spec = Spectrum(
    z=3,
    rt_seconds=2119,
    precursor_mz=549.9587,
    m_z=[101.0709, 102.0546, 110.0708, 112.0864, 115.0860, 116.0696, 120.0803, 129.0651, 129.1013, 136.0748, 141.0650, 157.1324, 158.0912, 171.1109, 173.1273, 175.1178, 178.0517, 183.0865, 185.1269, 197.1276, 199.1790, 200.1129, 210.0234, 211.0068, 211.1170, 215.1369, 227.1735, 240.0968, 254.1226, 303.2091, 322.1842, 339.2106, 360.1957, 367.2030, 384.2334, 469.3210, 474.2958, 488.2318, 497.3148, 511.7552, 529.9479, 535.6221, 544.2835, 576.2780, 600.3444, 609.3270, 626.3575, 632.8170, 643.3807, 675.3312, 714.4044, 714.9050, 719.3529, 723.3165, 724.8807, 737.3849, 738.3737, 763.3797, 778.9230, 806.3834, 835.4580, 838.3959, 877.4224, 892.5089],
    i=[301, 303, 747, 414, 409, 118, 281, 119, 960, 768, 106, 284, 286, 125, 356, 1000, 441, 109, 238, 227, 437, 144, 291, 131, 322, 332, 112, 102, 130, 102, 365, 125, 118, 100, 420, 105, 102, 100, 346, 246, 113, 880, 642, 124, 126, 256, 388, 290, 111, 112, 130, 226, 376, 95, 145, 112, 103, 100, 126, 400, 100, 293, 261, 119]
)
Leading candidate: (carb)-RAILEQASGYRGQR
ID confidence: low
Assignments: 175.1178 [y1] | 360.1957 [y3] | 511.7552 [y9++] | 576.2780 [y10++] | 632.8170 [y11++] | 724.8807 [y13++] | 200.1129 [b1] | 384.2334 [b3] | 497.3148 [b4] | 626.3575 [b5] | 737.3849 [b13++] | 158.0912 [y1-NH3] | 719.3529 [y6-NH3] | 806.3834 [y7-NH3] | 877.4224 [y8-NH3] | 254.1226 [b2-NH3] | 367.2030 [b3-NH3] | 609.3270 [b5-NH3] | 469.3210 [a4] | 544.2835 [prec-NH3+++] | 101.0709 [immonium Q] | 102.0546 [immonium E] | 112.0864 [immonium R-NH3] | 136.0748 [immonium Y]

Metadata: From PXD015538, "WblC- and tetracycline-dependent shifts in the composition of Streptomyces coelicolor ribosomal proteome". The sample is from Streptomyces coelicolor A3(2). The sample was digested using trypsin. Data were collected with HCD fragmentation on Q Exactive.